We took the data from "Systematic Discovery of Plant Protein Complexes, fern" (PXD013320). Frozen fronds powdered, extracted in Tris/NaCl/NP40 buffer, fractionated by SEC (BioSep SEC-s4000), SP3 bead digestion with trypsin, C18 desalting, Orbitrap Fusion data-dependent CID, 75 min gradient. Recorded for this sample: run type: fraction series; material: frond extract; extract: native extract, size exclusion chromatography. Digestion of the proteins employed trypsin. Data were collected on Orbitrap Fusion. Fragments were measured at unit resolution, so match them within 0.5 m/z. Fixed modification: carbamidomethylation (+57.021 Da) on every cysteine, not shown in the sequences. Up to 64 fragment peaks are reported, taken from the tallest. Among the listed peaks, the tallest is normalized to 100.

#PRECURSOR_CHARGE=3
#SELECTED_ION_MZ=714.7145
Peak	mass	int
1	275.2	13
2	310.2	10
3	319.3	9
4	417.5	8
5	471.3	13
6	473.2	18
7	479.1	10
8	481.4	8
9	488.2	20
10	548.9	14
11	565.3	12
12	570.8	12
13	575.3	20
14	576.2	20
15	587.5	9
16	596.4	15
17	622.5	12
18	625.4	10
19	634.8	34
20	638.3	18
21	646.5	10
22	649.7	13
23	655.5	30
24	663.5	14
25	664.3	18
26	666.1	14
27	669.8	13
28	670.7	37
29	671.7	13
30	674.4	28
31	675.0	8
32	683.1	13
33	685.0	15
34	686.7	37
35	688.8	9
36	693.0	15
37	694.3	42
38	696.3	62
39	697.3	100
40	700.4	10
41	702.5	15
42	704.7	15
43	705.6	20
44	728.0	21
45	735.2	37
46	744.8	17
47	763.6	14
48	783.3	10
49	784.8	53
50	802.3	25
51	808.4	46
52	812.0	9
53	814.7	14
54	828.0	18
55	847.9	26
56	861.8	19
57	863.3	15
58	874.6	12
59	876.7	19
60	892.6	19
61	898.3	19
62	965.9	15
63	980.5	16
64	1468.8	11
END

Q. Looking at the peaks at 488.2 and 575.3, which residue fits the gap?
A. The gap is 87.1, which matches serine (S), residue mass 87.0.

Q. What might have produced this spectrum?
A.
  VLTDLIQDLQEAEVSAEIR, probability 99%

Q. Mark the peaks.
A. 784.8 (b14^2+), 670.7 (b12^2+), 735.2 (b13^2+), 634.8 (b11^2+), 655.5 (b6), 674.4 (y6), 575.3 (y5), 488.2 (y4), 898.3 (b8), 828.0 (b15^2+), 744.8 (y13^2+), 965.9 (y17^2+), 863.3 (b16^2+), 471.3 (y4-NH3), 874.6 (y8), 570.8 (b10^2+), 1468.8 (b13), 783.3 (b7), 417.5 (y3)

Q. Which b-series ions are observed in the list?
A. b6, b7, b8, b10, b11, b12, b13, b14, b15 and b16.